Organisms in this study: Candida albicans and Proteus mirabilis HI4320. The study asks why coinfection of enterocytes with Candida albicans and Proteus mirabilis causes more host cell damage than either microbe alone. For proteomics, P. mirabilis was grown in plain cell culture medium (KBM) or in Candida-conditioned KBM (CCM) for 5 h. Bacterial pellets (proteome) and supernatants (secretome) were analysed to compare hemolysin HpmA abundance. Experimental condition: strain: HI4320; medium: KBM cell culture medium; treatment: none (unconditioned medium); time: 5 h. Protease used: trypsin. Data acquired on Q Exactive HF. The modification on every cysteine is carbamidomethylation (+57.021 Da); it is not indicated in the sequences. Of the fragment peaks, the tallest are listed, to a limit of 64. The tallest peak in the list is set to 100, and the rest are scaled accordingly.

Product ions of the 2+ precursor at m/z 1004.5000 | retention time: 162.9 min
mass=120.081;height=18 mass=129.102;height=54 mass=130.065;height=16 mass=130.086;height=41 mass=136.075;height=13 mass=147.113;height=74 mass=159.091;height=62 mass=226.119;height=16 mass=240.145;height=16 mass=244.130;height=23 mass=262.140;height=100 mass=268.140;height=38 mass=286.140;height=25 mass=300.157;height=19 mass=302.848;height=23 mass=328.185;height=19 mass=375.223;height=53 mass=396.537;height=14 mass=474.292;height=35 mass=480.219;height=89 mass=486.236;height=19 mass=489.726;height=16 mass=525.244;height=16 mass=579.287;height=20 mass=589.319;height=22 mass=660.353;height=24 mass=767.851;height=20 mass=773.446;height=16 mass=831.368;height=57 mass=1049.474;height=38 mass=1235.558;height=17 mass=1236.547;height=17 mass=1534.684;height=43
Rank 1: (pyro)-QRPDVHDFAWLADVLDK
Estimated confidence: 99%
Competing matches: -
Modifications: cyclisation to pyroglutamate on the N-terminus | Molecular formula: C92H134N24O27 | Error: +0.2 ppm | Intensity explained: 87% | Source protein: Porphyrin biosynthesis protein (hemY, B4F1X0) | Protein positions: 357-373 | Neutral mass: 2006.985 Da | Order not fixed by the main ion series: Q1-R2, P3-D4, H6-D7
Fragment assignments: 120.081 [imm(F)]; 129.102 [y1-H2O]; 130.086 [y1-NH3]; 147.113 [y1]; 159.091 [imm(W)]; 240.145 [a2]; 244.130 [y2-H2O]; 262.140 [y2]; 268.140 [b2]; 286.140 [internal-ADV]; 300.157 [internal-LAD]; 328.185 [internal-DVL]; 375.223 [y3]; 474.292 [y4]; 480.219 [b4]; 486.236 [internal-WLAD]; 489.726 [b8(2+)]; 525.244 [b9(2+)]; 579.287 [b5]; 589.319 [y5]; 660.353 [y6]; 767.851 [b13(2+)]; 773.446 [y7]; 831.368 [b7]; 1049.474 [b9]; 1235.558 [b10]